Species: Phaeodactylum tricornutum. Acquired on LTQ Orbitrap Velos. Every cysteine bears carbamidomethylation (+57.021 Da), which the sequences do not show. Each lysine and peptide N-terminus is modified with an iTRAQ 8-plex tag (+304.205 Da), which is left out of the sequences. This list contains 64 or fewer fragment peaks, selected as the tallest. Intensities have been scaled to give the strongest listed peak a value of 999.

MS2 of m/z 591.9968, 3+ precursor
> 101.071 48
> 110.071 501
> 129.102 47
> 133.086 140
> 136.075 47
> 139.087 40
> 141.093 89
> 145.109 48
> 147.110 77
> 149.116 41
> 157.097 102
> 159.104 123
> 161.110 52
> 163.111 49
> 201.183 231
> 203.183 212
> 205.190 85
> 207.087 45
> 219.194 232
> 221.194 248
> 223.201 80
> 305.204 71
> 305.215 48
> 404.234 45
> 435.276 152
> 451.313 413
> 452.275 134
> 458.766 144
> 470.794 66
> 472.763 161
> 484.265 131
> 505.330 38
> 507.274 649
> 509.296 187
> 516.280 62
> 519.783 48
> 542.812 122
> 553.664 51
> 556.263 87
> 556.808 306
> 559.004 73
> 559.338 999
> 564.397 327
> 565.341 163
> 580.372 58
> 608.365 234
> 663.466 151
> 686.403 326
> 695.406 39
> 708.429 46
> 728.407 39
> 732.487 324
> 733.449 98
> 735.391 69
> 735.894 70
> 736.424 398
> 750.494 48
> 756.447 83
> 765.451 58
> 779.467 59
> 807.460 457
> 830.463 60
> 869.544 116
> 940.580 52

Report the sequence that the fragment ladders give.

Precursor m/z 591.9968, charge 3+, neutral mass 1772.969 Da.

y series, C-terminal residue first, counted from water plus a proton (19.018):
y1 451.313: +432.295 = K(+304.21)
y2 564.397: +113.084 = L/I
y3 663.466: +99.069 = V
y4 830.463: +166.997 = S(+79.97)
The gap from the last y ion to the whole peptide (MH+) is 943.51, which corresponds to a gap (residues unknown)

Series: b; read from: N-terminus; start: a proton (1.007):
b1 452.275: +451.268 = F with the terminal +304.21
b2 509.296: +57.021 = G
b3 608.365: +99.069 = V
b4 736.424: +128.059 = Q
b5 807.460: +71.036 = A

Across the two ladders, b 807.460 to the complement of y 830.463: 137.06 = H

The peptide FGVQAHS(+79.97)VLK is the match, with a theoretical mass of 1772.980 Da. Caveat: nothing in these steps tells L from I.

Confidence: 99%
Labelled peaks: imm Q = 101.071 | imm H = 110.071 | internal GV-CO = 129.102 | internal GV = 157.097 | whole tag = 305.215 | y5-H3PO4^2 = 435.276 | y1 = 451.313 | b1 = 452.275 | y6-H3PO4^2 = 470.794 | b6^2 = 472.763 | y5^2 = 484.265 | b7-H3PO4^2 = 507.274 | b2 = 509.296 | y6^2 = 519.783 | b7^2 = 556.263 | b8-H3PO4^2 = 556.808 | parent-H3PO4^3 = 559.338 | y2 = 564.397 | a3 = 580.372 | b3 = 608.365 | y3 = 663.466 | a4 = 708.429 | y4-H3PO4 = 732.487 | b4 = 736.424 | a5 = 779.467 | b5 = 807.460 | y4 = 830.463 | y5-H3PO4 = 869.544 | y6-H3PO4 = 940.580